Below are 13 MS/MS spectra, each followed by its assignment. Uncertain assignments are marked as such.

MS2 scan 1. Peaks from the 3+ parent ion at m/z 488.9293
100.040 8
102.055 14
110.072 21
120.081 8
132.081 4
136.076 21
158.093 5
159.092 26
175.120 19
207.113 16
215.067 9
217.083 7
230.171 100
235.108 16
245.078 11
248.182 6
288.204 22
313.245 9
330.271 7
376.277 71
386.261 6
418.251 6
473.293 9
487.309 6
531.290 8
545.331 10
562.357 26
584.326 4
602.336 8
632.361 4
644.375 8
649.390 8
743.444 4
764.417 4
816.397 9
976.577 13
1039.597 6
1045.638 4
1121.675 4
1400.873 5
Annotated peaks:
376.277 → y_1+
562.357 → y_2+
649.390 → y_3+
764.417 → y_4+
1121.675 → y_5+
100.040 → b_1+
215.067 → b_2+
816.397 → b_5+
545.331 → y_2-NH3+
632.361 → y_3-NH3+
584.326 → int DEK(+229.16)-H2O
602.336 → int DEK(+229.16)
102.055 → imm. E
159.092 → imm. W
230.171 → whole tag
ID: (+42.01)-GDEK(+229.16)DSWK(+229.16) [0.99]

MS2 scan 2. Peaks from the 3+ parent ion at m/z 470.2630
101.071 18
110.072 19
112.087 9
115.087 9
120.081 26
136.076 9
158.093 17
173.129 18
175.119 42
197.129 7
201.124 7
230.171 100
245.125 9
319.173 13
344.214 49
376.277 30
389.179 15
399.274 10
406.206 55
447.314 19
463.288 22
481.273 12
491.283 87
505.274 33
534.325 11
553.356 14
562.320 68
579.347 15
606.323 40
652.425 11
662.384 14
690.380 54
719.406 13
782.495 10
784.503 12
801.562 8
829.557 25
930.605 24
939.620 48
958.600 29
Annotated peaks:
175.119 → y_1+
319.173 → y_3+
406.206 → y_4+
505.274 → y_5+
606.323 → y_6+
719.406 → y_7+
344.214 → b_1+
491.283 → b_2+
562.320 → b_3+
690.380 → b_4+
158.093 → y_1-NH3+
245.125 → y_2-NH3+
389.179 → y_4-NH3+
463.288 → a_2+
534.325 → a_3+
662.384 → a_4+
173.129 → int TV-CO
201.124 → int TV
101.071 → imm. Q
112.087 → imm. R-NH3
120.081 → imm. F
230.171 → whole tag
ID: (+229.16)-NFAQLTVSGSR [0.99]

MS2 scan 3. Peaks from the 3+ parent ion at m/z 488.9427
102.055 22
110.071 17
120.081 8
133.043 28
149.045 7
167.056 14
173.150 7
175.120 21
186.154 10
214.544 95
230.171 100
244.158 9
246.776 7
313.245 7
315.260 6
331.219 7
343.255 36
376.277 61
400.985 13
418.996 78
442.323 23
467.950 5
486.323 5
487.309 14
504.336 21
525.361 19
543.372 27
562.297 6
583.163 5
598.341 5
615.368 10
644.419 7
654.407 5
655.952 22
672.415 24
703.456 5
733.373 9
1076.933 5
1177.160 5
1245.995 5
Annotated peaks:
376.277 → y_1+
504.336 → y_2+
343.255 → b_1+
442.323 → b_2+
543.372 → b_3+
672.415 → b_4+
486.323 → y_2-H2O+
487.309 → y_2-NH3+
244.158 → y_2-NH3++
615.368 → y_3-H2O+
525.361 → b_3-H2O+
654.407 → b_4-H2O+
315.260 → a_1+
644.419 → a_4+
102.055 → imm. E
133.043 → imm. C(cam)
230.171 → whole tag
ID: (+229.16)-LVTEC(+57.02)EQK(+229.16) [0.99]

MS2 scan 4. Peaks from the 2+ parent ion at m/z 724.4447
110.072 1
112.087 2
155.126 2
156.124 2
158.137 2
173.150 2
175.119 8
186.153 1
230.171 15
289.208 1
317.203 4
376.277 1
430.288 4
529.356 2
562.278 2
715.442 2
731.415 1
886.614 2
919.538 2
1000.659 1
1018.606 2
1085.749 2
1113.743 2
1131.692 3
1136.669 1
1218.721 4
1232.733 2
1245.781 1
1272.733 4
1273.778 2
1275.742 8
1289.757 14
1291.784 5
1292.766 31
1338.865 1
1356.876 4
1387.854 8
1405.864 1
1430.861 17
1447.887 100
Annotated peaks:
175.119 → y_1+
562.278 → y_5+
919.538 → y_6+
1018.606 → y_7+
1131.692 → y_8+
317.203 → b_1+
430.288 → b_2+
529.356 → b_3+
886.614 → b_4+
1000.659 → b_6+
1113.743 → b_7+
1273.778 → b_8+
289.208 → a_1+
1085.749 → a_7+
1245.781 → a_8+
715.442 → parent-H2O++
1447.887 → parent+
112.087 → imm. R-NH3
230.171 → whole tag
ID: (+229.16)-SLVK(+229.16)GGLC(+57.02)R [0.90]

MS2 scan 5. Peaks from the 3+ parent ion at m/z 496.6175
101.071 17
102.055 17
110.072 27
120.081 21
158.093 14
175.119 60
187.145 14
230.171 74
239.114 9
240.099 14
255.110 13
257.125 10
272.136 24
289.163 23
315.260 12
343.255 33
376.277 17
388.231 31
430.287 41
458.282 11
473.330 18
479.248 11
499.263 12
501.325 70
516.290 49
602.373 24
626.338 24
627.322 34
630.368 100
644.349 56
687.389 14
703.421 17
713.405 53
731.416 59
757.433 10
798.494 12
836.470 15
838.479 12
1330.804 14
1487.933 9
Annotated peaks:
175.119 → y_1+
289.163 → y_2+
388.231 → y_3+
516.290 → y_4+
644.349 → y_5+
757.433 → y_6+
343.255 → b_1+
430.287 → b_2+
501.325 → b_3+
630.368 → b_4+
731.416 → b_5+
158.093 → y_1-NH3+
272.136 → y_2-NH3+
499.263 → y_4-NH3+
627.322 → y_5-NH3+
713.405 → b_5-H2O+
315.260 → a_1+
473.330 → a_3+
602.373 → a_4+
703.421 → a_5+
257.125 → int QQ
101.071 → imm. Q
102.055 → imm. E
230.171 → whole tag
ID: (+229.16)-LSAETLQQVNR [0.99]

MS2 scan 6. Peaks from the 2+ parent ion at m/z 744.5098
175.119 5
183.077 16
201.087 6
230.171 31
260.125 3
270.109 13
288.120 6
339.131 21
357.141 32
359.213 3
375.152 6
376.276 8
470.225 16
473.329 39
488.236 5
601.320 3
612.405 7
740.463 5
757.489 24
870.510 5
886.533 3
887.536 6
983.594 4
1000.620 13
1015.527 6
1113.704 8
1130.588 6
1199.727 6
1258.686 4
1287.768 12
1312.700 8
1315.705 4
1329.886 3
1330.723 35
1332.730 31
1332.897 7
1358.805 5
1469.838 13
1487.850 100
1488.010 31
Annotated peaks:
376.276 → y_1+
359.213 → b_1+
1488.010 → parent+
230.171 → whole tag
ID: (+229.16)-ELVAIK(+229.16)K(+229.16) [0.55]; alternatively (+229.16)-EIVAIK(+229.16)K(+229.16) [0.10]; alternatively (+229.16)-EIVALK(+229.16)K(+229.16) [0.10]; alternatively (+229.16)-ELVALK(+229.16)K(+229.16) [0.10]
Leucine and isoleucine cannot be told apart here.

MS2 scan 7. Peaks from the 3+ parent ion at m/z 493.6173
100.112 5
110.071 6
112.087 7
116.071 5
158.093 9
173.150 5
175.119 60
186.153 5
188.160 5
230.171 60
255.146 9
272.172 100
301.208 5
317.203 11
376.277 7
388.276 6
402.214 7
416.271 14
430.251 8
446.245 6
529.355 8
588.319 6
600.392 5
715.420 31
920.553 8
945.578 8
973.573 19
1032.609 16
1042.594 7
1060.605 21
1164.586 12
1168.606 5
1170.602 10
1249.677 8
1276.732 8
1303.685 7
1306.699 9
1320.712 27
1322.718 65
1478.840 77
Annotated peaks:
175.119 → y_1+
920.553 → y_6+
301.208 → b_1+
430.251 → b_2+
973.573 → b_5+
1060.605 → b_6+
158.093 → y_1-NH3+
402.214 → y_3-NH3+
1042.594 → b_6-H2O+
945.578 → a_5+
1032.609 → a_6+
1478.840 → parent+
112.087 → imm. R-NH3
230.171 → whole tag
ID: (+229.16)-AEEGK(+229.16)SPFR [0.95]

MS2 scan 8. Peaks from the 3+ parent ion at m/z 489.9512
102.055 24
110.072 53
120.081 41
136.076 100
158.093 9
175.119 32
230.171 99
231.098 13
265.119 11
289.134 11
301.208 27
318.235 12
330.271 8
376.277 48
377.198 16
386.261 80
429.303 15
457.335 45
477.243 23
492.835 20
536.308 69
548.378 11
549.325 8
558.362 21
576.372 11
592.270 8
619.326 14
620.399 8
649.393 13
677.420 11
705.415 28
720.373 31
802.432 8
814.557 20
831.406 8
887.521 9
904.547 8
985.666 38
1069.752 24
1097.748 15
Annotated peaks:
376.277 → y_1+
649.393 → y_3+
705.415 → b_4+
802.432 → b_5-NH3+
429.303 → a_2+
677.420 → a_4+
120.081 → imm. F
230.171 → whole tag
ID: (+229.16)-INTFNWSK(+229.16) [0.90]

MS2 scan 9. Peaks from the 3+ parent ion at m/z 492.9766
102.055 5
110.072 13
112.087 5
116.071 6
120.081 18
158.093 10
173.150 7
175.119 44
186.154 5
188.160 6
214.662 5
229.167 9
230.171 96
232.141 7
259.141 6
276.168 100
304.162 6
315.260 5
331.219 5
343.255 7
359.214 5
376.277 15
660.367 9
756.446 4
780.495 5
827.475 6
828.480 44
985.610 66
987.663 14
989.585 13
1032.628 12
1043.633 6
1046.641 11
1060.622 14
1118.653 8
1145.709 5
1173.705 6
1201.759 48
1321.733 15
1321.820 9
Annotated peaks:
175.119 → y_1+
276.168 → y_2+
343.255 → b_1+
987.663 → b_5+
1201.759 → b_7+
158.093 → y_1-NH3+
259.141 → y_2-NH3+
315.260 → a_1+
112.087 → imm. R-NH3
230.171 → whole tag
ID: (+229.16)-LSSIK(+229.16)VDTR [0.98]

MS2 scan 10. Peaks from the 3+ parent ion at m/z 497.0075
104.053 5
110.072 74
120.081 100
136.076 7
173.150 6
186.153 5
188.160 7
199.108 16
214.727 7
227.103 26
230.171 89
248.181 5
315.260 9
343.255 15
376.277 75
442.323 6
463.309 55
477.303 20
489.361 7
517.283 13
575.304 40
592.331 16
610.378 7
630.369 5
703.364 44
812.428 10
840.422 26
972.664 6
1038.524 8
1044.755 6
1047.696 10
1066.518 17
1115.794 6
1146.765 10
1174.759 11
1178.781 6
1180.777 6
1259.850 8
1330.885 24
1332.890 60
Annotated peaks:
376.277 → y_1+
489.361 → y_2+
1047.696 → y_5+
1146.765 → y_6+
343.255 → b_1+
442.323 → b_2+
315.260 → a_1+
230.171 → whole tag
ID: (+229.16)-LVSNK(+229.16)LK(+229.16) [0.95]

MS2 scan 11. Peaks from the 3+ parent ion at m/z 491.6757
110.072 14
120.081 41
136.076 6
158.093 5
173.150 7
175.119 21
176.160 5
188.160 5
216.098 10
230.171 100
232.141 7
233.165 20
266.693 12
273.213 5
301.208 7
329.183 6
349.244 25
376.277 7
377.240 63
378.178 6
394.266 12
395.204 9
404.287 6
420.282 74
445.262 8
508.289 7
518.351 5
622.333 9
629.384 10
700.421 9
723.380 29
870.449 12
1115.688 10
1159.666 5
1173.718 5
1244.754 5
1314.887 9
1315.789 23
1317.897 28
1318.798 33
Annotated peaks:
376.277 → y_1+
518.351 → y_3+
301.208 → b_1+
273.213 → a_1+
230.171 → whole tag
ID: (+229.16)-AIALK(+229.16)AAK(+229.16) [0.90]

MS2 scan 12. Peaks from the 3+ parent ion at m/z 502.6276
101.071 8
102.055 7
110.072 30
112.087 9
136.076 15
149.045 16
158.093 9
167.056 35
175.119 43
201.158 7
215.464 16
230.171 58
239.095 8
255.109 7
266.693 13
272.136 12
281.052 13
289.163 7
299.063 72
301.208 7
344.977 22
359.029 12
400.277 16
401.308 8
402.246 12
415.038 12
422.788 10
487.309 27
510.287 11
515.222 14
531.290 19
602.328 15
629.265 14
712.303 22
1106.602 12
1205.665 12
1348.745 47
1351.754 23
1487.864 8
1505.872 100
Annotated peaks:
175.119 → y_1+
266.693 → y_2++
510.287 → y_7++
1106.602 → y_8+
1205.665 → y_9+
301.208 → b_1+
400.277 → b_2+
487.309 → b_3+
158.093 → y_1-NH3+
1505.872 → parent+
102.055 → imm. E
112.087 → imm. R-NH3
230.171 → whole tag
ID: (+229.16)-AVSPSSSEK(+229.16)R [0.99]

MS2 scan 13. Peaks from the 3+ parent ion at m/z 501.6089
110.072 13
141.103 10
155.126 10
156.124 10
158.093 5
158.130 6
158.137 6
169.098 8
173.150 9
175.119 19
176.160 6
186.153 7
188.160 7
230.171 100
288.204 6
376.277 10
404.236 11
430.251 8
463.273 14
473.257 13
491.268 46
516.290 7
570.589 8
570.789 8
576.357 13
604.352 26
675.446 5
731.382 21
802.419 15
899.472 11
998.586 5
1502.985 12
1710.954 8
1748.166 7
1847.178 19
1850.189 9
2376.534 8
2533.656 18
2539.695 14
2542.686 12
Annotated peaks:
175.119 → y_1+
288.204 → y_2+
516.290 → y_4+
731.382 → y_6+
802.419 → y_7+
899.472 → y_8+
404.236 → b_2+
491.268 → b_3+
604.352 → b_4+
158.093 → y_1-NH3+
473.257 → b_3-H2O+
463.273 → a_3+
576.357 → a_4+
230.171 → whole tag
ID: (+229.16)-SSSLPASQNNLR [0.99]

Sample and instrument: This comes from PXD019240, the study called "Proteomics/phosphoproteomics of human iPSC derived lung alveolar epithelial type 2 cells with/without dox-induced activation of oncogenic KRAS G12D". Organism of origin: Homo sapiens. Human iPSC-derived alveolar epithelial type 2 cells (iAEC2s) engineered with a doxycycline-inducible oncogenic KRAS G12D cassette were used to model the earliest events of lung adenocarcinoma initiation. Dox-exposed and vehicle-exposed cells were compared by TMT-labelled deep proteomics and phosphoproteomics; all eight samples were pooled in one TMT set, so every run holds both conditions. Digestion: trypsin. Acquisition instrument: Q Exactive HF-X. Fragment m/z values are singly charged equivalents where a charge could be assigned, and as recorded otherwise.